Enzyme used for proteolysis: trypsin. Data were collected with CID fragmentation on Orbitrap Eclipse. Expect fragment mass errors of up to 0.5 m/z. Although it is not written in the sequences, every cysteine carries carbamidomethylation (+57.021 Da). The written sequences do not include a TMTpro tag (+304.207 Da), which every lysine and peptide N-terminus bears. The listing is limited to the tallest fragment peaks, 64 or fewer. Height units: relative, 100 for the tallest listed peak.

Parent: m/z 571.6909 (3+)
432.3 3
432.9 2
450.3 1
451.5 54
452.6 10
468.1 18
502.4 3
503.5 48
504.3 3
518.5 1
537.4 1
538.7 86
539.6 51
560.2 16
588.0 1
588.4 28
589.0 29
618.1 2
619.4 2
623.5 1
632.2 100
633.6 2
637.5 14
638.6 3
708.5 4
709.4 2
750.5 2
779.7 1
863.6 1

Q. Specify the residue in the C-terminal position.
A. K (lysine).

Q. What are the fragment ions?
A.
- y1, 451.5
- y3, 637.5
- y4, 708.5
- b6, 863.6
- b6^2, 432.3
- b7^2, 468.1
- b8^2, 503.5
- b10^2, 588.4
- b11^2, 632.2
- y2 or b9^2, 538.7
- y1 iso1, 452.6
- y3 iso1, 638.6
- y4 iso1, 709.4

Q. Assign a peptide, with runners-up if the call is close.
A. FLAGGIAAAVSK, probability 0.99

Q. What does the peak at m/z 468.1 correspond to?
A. The ion observed at m/z 468.1 is b7^2. It represents the first 7 residues (FLAGGIA), charge 2+.

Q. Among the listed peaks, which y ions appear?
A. y1, y3 and y4.

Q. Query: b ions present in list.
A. b6, b7, b8, b10 and b11.